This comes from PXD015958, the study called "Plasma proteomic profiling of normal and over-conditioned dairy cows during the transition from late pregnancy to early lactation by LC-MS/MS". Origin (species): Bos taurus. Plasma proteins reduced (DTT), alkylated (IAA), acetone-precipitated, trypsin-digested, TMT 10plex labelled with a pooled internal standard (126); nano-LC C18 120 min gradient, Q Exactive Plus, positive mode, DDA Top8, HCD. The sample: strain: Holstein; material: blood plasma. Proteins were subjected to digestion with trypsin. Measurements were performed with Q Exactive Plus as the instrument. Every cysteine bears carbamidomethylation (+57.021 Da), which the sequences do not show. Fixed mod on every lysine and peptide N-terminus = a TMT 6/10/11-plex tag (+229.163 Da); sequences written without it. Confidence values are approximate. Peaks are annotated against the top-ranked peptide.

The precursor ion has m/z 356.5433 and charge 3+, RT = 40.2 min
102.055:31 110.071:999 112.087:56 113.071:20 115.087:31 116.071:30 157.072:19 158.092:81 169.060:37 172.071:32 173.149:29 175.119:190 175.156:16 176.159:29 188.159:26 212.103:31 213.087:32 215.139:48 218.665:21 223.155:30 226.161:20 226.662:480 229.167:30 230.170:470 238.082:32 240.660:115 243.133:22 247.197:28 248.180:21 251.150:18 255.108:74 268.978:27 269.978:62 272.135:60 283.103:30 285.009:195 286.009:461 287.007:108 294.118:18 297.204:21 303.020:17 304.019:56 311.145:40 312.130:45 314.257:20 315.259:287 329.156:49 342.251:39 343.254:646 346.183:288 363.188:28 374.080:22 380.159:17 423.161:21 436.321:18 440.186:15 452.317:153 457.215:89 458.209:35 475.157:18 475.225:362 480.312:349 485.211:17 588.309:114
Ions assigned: y1 175.119, y3 346.183, y4 475.225, y5 588.309, y6 2+ 363.188, b1 343.254, b2 480.312, b2 2+ 240.660, b3 2+ 297.204, y1-NH3 158.092, y2-NH3 272.135, y3-NH3 329.156, y4-H2O 457.215, a1 315.259, a2 452.317, internal GN 172.071, internal LE-CO 215.139, internal HL-CO 223.155, internal LE 243.133, internal HL 251.150, immonium E 102.055, immonium H 110.071, immonium R-NH3 112.087, whole tag 230.170
Call: LHLEGNR
Confidence: 0.98
Mass error: -0.5 ppm
Intensity explained: 66%
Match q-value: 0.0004
Protein's organism: Bos taurus
Order taken from the database: G5-N6